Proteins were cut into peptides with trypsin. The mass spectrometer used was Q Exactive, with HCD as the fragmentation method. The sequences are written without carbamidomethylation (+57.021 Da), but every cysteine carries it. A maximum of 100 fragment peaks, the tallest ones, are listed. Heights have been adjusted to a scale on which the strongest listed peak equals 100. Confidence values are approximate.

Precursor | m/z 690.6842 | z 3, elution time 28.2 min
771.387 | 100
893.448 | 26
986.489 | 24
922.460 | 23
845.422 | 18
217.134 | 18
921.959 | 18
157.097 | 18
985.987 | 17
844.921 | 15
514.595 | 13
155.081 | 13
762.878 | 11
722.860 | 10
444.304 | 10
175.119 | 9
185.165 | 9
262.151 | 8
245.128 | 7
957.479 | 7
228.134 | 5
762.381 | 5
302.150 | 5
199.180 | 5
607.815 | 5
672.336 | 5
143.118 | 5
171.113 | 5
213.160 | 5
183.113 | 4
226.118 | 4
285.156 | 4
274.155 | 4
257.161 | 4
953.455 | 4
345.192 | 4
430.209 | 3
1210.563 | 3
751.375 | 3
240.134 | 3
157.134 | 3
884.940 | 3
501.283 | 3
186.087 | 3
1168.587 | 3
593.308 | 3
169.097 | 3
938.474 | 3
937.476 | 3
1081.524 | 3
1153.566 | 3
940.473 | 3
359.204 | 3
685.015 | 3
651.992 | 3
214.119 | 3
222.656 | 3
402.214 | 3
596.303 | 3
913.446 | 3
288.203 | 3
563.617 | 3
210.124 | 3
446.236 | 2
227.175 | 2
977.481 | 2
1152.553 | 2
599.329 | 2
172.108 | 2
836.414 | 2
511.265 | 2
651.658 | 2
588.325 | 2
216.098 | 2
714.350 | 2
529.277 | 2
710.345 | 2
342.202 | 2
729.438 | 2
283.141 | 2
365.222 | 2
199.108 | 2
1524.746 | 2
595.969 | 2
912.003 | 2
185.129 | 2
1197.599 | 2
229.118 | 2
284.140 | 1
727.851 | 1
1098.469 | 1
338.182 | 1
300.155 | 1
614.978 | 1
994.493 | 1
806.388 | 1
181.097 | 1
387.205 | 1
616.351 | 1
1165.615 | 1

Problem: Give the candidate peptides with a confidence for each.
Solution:
1. VGAGPFPTEQNNEIGDRIR, 0.99

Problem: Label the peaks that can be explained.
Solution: int. IG-CO = 143.12 | int. GP = 155.08 | b2 = 157.10 | int. IG = 171.11 | y1 = 175.12 | int. PT-H2O = 181.10 | int. GAG = 186.09 | int. PT = 199.11 | b3-H2O = 210.12 | int. PF-CO = 217.13 | y3++ = 222.66 | int. AGP = 226.12 | b3 = 228.13 | int. PF = 245.13 | a4 = 257.16 | int. GAGP = 283.14 | b4 = 285.16 | y2 = 288.20 | int. EIG = 300.16 | int. GPF = 302.15 | y6++ = 365.22 | y3 = 444.30 | a6 = 501.28 | b6-H2O = 511.27 | b6 = 529.28 | y5-NH3 = 599.33 | y10++ = 607.82 | y16+++ = 614.98 | y5 = 616.35 | y11++ = 672.34 | p-NH3+++ = 685.02 | y12-NH3++ = 714.35 | y12++ = 722.86 | y6 = 729.44 | y13-H2O++ = 762.38 | y13-NH3++ = 762.88 | y13++ = 771.39 | y14-NH3++ = 836.41 | y14++ = 844.92 | y14++ 13C = 845.42 | y15-NH3++ = 884.94 | y15++ = 893.45 | y16-NH3++ = 913.45 | y16++ = 921.96 | y16++ 13C = 922.46 | y17++ = 957.48 | y18-NH3++ = 977.48 | y18++ = 985.99 | y18++ 13C = 986.49 | y10-NH3 = 1197.60 | y13-NH3 = 1524.75